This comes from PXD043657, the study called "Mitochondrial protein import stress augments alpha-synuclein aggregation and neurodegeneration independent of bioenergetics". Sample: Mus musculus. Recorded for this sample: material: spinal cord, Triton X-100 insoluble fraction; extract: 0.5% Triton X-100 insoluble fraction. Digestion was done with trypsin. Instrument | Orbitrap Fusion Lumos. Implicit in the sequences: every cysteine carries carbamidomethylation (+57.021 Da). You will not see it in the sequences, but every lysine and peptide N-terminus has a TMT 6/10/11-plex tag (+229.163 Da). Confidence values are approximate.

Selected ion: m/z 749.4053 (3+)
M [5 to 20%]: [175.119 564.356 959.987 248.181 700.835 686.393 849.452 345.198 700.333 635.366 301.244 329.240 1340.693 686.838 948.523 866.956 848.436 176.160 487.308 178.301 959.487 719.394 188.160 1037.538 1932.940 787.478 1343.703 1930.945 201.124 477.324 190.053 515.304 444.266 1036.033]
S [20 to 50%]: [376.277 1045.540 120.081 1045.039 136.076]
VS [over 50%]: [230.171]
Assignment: VGEGFEETLGEAVISTK with a sodium ion in place of a proton (+21.982 Da); the site is not settled 45%; else VGEGFEETLGEAVLSTK and a sodium ion in place of a proton (+21.982 Da), position not fixed by the fragments 45%
Measured neutral mass: 2245.194 Da
Fragment assignments, taking the likeliest candidate:
y1	376.277
y2	477.324
y3	564.356
y10(2+)	635.366
y16(2+)	959.487
b1	329.240
b3	515.304
b5	719.394
b6	848.436
a1	301.244
a3	487.308
F immonium	120.081
whole tag	230.171
y16(2+) iso1	959.987